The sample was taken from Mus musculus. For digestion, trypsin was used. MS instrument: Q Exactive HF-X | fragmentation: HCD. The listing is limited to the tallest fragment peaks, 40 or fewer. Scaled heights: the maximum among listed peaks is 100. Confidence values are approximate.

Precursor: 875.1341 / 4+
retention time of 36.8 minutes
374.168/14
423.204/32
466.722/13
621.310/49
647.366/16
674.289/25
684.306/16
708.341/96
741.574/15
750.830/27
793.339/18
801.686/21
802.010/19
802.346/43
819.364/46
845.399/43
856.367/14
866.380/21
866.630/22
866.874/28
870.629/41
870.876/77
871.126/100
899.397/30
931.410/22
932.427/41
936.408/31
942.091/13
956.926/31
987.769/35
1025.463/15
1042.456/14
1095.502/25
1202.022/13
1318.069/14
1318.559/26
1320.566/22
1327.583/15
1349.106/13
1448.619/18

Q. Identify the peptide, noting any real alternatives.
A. GSQTYHQGGQFEQHFQHGGYQYSHSGFGQGR (0.99)

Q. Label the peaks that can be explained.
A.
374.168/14 b4
423.204/32 y8²⁺
466.722/13 y9²⁺
621.310/49 y6
647.366/16 n/a
674.289/25 b6
684.306/16 n/a
708.341/96 y7
741.574/15 n/a
750.830/27 y14²⁺
793.339/18 b14²⁺
801.686/21 b21³⁺
802.010/19 n/a
802.346/43 b7
819.364/46 y15²⁺
845.399/43 y8
856.367/14 n/a
866.380/21 n/a
866.630/22 n/a
866.874/28 b15²⁺
870.629/41 precursor-H2O⁴⁺
870.876/77 precursor-NH3⁴⁺
871.126/100 precursor-NH3⁴⁺ iso1
899.397/30 y24³⁺
931.410/22 n/a
932.427/41 y9
936.408/31 n/a
942.091/13 y25³⁺
956.926/31 y17²⁺
987.769/35 y26³⁺
1025.463/15 y18²⁺
1042.456/14 n/a
1095.502/25 y10
1202.022/13 b21²⁺
1318.069/14 b23-H2O²⁺
1318.559/26 b23-NH3²⁺
1320.566/22 b12
1327.583/15 n/a
1349.106/13 n/a
1448.619/18 b13

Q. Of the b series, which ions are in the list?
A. b4, b6, b7, b12, b13, b14, b15 and b21.

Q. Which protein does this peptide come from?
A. Protein FAM98A (Fam98a, Q3TJZ6), residues 481 to 511.

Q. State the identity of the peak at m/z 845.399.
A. At m/z 845.399: y8, corresponding to the last 8 residues (HSGFGQGR), charge 1+.